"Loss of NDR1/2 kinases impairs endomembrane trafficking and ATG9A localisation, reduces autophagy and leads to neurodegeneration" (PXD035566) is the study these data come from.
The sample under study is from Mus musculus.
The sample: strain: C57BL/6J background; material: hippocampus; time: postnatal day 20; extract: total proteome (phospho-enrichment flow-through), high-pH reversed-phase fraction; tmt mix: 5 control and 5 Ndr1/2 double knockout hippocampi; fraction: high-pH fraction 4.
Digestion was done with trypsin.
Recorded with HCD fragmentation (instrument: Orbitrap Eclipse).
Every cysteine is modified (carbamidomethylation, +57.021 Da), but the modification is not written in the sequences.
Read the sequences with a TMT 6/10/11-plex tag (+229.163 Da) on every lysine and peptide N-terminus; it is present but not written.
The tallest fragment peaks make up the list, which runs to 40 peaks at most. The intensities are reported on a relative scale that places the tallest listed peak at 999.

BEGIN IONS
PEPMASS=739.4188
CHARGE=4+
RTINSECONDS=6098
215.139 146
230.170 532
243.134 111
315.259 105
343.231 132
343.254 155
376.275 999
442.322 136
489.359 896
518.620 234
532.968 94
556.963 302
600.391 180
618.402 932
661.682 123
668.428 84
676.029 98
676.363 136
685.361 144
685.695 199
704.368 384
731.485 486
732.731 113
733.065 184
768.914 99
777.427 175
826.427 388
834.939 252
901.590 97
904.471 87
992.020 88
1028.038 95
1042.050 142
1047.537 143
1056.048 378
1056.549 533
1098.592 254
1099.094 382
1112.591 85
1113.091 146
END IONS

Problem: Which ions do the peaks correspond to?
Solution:
376.28  y(1)
489.36  y(2)
618.40  y(3)
731.49  y(4)
901.59  y(6)
343.25  b(1)
442.32  b(2)
343.23  b(4)^2
777.43  b(11)^2
518.62  b(11)^3
834.94  b(12)^2
556.96  b(12)^3
992.02  b(16)^2
661.68  b(16)^3
685.36  b(17)^3
1056.05  b(18)^2
704.37  b(18)^3
1112.59  b(19)^2
600.39  y(3)-H2O
668.43  b(4)-NH3
768.91  b(11)-NH3^2
826.43  b(12)-NH3^2
904.47  b(14)-NH3^2
1047.54  b(18)-NH3^2
315.26  a(1)
215.14  internal EL-CO
243.13  internal EL
230.17  tag ion
685.70  b(17)^3+i
1056.55  b(18)^2+i
1113.09  b(19)^2+i

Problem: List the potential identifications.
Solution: IVSRPEELREDDVGTGAGLLEIK
Probability correct: 99%
Other contenders: none

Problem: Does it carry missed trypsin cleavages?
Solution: The enzyme failed to cut after R9, giving a count of 1.

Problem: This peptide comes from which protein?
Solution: T-complex protein 1 subunit gamma (Cct3, P80318), residues 331 to 353.